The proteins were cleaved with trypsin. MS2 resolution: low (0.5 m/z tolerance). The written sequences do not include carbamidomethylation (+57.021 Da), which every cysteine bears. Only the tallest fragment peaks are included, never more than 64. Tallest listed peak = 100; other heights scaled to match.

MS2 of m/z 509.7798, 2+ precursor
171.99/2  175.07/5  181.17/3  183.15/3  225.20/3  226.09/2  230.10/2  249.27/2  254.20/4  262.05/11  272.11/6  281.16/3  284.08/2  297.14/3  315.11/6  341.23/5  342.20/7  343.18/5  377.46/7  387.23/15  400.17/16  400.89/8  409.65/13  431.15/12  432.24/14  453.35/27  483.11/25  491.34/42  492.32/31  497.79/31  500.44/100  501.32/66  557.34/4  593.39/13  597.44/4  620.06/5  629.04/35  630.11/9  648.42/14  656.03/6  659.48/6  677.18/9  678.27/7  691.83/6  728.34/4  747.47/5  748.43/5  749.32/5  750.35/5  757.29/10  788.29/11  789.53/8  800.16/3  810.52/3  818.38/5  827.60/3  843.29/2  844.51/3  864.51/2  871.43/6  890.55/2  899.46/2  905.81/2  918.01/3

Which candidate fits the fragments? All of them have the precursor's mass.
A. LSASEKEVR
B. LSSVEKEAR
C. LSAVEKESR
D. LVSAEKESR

Best fit: C

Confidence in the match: 0.99
Explained peaks: {"453.35": "y8 2+", "648.42": "y5", "409.65": "y7 2+", "262.05": "y2", "757.29": "b7", "272.11": "b3", "175.07": "y1", "747.47": "y6", "818.38": "y7", "254.20": "b3-H2O", "183.15": "b2-H2O", "844.51": "b8"}